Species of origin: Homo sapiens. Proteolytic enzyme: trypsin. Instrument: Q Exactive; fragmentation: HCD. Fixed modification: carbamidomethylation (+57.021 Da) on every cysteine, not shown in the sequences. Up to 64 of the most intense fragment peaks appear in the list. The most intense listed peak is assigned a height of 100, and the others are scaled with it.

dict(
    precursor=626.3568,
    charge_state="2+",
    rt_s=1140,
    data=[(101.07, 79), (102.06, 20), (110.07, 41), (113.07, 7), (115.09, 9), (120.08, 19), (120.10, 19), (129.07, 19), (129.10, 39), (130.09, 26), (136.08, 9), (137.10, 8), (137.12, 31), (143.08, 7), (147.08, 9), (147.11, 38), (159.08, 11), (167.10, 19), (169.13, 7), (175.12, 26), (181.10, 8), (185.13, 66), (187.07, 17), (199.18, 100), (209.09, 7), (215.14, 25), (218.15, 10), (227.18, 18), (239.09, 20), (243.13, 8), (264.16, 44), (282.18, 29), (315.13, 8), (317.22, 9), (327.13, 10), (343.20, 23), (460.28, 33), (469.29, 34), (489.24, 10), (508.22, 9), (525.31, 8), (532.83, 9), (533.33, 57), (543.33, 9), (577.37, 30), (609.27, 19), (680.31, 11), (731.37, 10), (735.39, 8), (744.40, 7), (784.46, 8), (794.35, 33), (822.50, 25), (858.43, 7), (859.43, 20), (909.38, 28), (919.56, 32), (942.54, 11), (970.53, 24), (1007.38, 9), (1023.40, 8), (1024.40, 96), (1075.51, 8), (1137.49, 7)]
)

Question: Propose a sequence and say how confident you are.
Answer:
* GEQPPR(+10.01)PVVPR(+10.01) 99%

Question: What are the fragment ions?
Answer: 101.07 is imm(Q), 185.13 is y1, 533.33 is y9(2+), 469.29 is y8(2+), 577.37 is y5, 282.18 is y2, 970.53 is b9, 102.06 is imm(E), 187.07 is b2, 942.54 is a9, 159.08 is a2, 315.13 is b3

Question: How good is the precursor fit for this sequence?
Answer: With a calculated m/z of 626.3572, the error comes to -0.6 ppm.

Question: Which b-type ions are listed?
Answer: b2, b3 and b9.